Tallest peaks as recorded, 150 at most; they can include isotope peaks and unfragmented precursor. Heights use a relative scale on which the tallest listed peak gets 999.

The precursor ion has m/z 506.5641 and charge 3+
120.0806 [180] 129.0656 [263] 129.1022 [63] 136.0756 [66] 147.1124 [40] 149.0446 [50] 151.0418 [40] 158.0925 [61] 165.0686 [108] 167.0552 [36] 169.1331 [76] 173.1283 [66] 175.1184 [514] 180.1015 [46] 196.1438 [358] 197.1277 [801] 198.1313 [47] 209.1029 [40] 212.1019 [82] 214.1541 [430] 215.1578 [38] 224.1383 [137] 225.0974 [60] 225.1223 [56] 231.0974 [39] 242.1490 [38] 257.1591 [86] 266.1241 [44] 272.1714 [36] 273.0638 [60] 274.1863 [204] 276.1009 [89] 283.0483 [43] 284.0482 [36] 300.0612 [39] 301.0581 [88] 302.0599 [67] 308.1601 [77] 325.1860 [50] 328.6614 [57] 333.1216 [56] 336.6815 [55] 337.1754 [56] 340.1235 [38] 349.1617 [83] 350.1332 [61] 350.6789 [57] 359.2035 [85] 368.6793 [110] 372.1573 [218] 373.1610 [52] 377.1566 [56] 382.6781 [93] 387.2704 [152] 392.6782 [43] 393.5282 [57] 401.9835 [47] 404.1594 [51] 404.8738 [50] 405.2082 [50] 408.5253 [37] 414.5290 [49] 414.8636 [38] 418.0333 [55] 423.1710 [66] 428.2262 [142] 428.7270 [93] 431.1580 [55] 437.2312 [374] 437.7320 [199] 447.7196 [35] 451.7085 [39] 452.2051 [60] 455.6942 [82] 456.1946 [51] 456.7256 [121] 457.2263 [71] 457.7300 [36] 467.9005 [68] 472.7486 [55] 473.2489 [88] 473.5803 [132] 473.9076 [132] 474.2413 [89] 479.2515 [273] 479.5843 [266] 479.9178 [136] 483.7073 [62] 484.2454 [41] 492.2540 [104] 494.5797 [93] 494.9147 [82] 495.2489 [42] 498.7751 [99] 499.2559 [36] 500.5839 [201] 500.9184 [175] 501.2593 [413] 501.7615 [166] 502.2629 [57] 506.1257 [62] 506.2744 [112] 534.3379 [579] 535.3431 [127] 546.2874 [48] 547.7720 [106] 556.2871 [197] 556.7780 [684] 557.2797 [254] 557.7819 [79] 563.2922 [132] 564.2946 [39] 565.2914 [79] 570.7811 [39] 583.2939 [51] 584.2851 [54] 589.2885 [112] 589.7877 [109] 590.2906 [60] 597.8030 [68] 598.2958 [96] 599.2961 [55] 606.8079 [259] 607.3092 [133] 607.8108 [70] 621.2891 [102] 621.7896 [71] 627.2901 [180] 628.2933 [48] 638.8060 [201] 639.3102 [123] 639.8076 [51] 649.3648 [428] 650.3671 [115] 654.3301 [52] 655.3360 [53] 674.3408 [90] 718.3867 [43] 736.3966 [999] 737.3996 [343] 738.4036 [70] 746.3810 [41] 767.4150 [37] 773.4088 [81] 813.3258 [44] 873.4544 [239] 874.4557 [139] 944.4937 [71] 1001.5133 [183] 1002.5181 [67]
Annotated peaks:
| m/z | ion |
|---|---|
| 175.1184 | y1 +R |
| 272.1714 | y2 +P |
| 359.2035 | y3 +S |
| 873.4544 | y8 |
| 437.2312 | y8^2 |
| 944.4937 | y9 +A |
| 472.7486 | y9^2 |
| 1001.5133 | y10 +G |
| 501.2593 | y10^2 |
| 158.0925 | y1-17 |
| 428.2262 | y8-18^2 |
| 492.2540 | y10-18^2 |
| 556.7780 | y11-18^2 |
| 231.0974 | a2 |
| 428.7270 | y8-18^2+i |
| 437.7320 | y8^2+i |
| 501.7615 | y10^2+i |
| 502.2629 | y10^2+2i |
| 557.2797 | y11-18^2+i |
| 557.7819 | y11-18^2+2i |
| 874.4557 | y8+i |
| 1002.5181 | y10+i |
Assignment: EEEEGAEASARSPR 90%
Modifications: none | Chemical formula: C59H96N20O27 | Calculated monoisotopic mass: 1516.6754 Da | Precursor mass error: -3.2 ppm | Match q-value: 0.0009 | Source protein: Progesterone receptor (PGR, P06401) | Measured neutral mass: 1516.670 Da
Probable co-eluting peptide: QIM[+15.9949]QGAHSDFIVR (3+), giving b2 242.1490, y2 274.1863, y3 387.2704, y4 534.3379, y5 649.3648, y6 736.3966

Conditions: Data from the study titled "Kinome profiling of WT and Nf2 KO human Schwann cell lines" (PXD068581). The specimen is from Homo sapiens. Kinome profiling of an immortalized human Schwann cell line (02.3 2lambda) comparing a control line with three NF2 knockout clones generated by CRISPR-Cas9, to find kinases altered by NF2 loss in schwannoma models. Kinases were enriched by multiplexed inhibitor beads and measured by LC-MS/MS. Experimental condition: strain: hTERT ipn02.3 2lambda Schwann cell line; material: cultured Schwann cells; genotype: NF2 knockout; clone: NF2 knockout clone 3; medium: DMEM with 10% fetal bovine serum; extract: multiplexed kinase inhibitor bead (MIB) enrichment. Proteins were cut into peptides with trypsin. Acquisition details: instrument Q Exactive HF, fragmentation HCD.